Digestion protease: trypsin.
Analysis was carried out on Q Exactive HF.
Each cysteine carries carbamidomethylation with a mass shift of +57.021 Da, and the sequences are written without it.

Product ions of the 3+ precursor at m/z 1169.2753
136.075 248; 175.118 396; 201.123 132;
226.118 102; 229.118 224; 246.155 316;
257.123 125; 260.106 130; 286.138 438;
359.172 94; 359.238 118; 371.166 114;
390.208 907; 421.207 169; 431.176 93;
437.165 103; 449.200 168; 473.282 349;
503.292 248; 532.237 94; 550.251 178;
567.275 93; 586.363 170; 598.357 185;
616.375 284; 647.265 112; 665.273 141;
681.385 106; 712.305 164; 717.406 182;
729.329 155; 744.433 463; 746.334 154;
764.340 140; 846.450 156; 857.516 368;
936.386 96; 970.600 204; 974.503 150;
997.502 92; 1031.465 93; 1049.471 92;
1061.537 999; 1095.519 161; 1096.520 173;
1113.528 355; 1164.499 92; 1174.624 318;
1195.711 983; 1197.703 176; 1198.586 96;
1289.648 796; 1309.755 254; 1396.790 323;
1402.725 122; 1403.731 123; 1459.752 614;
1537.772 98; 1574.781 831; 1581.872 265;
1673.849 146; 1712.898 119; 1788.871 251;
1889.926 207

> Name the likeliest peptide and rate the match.
QMVQQNPSSLPTLLQQMGQSNPQLLQLISQR (very strong)

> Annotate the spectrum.
y(1) at 175.12; b(2) at 260.11; b(3) at 359.17; internal-QQN at 371.17; y(3) at 390.21; y(4) at 503.29; y(10)++ at 598.36; y(5) at 616.38; internal-PTLLQQ at 681.39; b(6)-NH3 at 712.31; b(6) at 729.33; y(6) at 744.43; y(7) at 857.52; y(8) at 970.60; b(10)-H2O at 1095.52; b(10)-H2O isotope at 1096.52; b(10) at 1113.53; y(10) at 1195.71; y(11) at 1309.76; y(12) at 1396.79; y(14) at 1581.87; y(15) at 1712.90

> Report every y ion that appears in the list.
y1, y3, y4, y5, y6, y7, y8, y10, y11, y12, y14 and y15.